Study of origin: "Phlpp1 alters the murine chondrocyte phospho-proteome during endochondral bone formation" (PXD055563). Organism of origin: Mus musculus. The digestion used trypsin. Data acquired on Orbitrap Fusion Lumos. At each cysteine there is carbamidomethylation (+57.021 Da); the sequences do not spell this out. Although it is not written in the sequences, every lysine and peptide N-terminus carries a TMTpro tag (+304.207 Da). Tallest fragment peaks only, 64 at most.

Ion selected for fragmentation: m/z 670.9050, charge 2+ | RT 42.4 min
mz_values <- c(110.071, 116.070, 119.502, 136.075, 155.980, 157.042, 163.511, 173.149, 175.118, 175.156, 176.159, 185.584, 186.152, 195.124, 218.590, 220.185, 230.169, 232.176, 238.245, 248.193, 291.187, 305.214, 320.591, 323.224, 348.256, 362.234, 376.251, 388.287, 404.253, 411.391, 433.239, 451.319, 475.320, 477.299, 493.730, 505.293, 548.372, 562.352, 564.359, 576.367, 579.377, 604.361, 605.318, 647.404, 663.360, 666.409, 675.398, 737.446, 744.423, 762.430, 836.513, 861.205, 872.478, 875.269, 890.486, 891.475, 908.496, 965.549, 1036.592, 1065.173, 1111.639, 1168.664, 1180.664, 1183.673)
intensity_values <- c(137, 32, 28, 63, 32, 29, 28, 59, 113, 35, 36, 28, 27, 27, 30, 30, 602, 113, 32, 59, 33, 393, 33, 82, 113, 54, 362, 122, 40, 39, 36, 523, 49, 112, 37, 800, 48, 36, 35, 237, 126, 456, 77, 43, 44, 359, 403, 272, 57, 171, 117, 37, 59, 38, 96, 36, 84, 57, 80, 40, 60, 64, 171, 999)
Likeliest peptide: AEVASQK
Reliability: 99%
Calculated monoisotopic mass: 1339.7957 Da
Mass error: -0.2 ppm
Intensity explained: 55%
Protein: Band 4.1-like protein 2 (Epb41l2, O70318)
Residues: 197-203
Measured neutral mass: 1339.795 Da
Annotation: 451.319: y1 | 579.377: y2 | 666.409: y3 | 737.446: y4 | 836.513: y5 | 965.549: y6 | 376.251: b1 | 505.293: b2 | 604.361: b3 | 675.398: b4 | 762.430: b5 | 890.486: b6 | 562.352: y2-NH3 | 744.423: b5-H2O | 872.478: b6-H2O | 348.256: a1 | 477.299: a2 | 576.367: a3 | 647.404: a4 | 305.214: cleaved tag